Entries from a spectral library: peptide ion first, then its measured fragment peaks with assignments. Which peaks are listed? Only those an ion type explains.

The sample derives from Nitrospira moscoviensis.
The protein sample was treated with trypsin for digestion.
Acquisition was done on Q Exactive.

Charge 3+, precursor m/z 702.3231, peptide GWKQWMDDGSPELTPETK
147.112 → 0.099 <y1>
159.091 → 0.237 <imm W>
216.112 → 0.098 <a2>
244.107 → 0.135 <b2>
248.159 → 0.387 <y2>
328.150 → 0.189 <TPE internal>
340.188 → 0.095 <PEL internal>
457.744 → 0.348 <y8++>
474.253 → 1.000 <y4>
500.259 → 0.124 <b4>
575.299 → 0.319 <y5>
686.340 → 0.098 <b5>
688.384 → 0.224 <y6>
817.424 → 0.270 <y7>
914.480 → 0.303 <y8>
Probability: 0.99

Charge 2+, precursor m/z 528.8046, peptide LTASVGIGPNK
74.060 → 0.156 <imm T>
84.081 → 0.369 <imm K-NH3>
86.097 → 1.000 <imm L/I>
87.056 → 0.098 <imm N>
129.102 → 0.357 <y1-H2O>
130.087 → 0.095 <y1-NH3>
147.113 → 0.147 <y1>
187.144 → 0.235 <a2>
197.128 → 0.201 <b2-H2O>
215.138 → 0.129 <b2>
228.133 → 0.508 <GIG internal>
358.207 → 0.098 <y3>
398.202 → 0.062 <y4-NH3>
415.227 → 0.161 <y4>
585.331 → 0.160 <y6>
771.433 → 0.119 <y8>
842.471 → 0.098 <y9>
Probability: 0.99

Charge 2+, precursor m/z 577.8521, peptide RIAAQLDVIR
84.045 → 0.191 <imm Q-NH3>
86.097 → 1.000 <imm L/I>
101.071 → 0.271 <imm Q>
112.087 → 0.266 <imm R-NH3>
157.108 → 0.172 <y1-H2O>
158.092 → 0.108 <y1-NH3>
175.118 → 0.967 <y1>
271.176 → 0.193 <y2-NH3>
387.269 → 0.774 <y3>
569.337 → 0.787 <p-NH3++>
743.433 → 0.119 <y6>
751.405 → 0.176 <b7-NH3>
768.432 → 0.854 <b7>
867.497 → 0.150 <b8>
885.511 → 0.147 <y8>
998.591 → 0.203 <y9>
Probability: 0.99

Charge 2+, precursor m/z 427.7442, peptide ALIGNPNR
70.066 → 0.087 <imm P>
86.097 → 1.000 <imm L/I>
87.056 → 0.024 <imm N>
112.087 → 0.022 <imm R-NH3>
157.108 → 0.011 <y1-H2O>
157.133 → 0.277 <a2>
158.092 → 0.027 <y1-NH3>
171.112 → 0.017 <IG internal>
175.118 → 0.178 <y1>
185.128 → 0.133 <b2>
199.180 → 0.191 <LI-CO internal>
212.102 → 0.017 <NP internal>
227.174 → 0.049 <LI internal>
272.135 → 0.010 <y2-NH3>
369.187 → 0.041 <y3-NH3>
386.213 → 0.065 <y3>
500.257 → 0.024 <y4>
540.249 → 0.011 <y5-NH3>
557.276 → 0.212 <y5>
670.360 → 0.115 <y6>
Probability: 0.99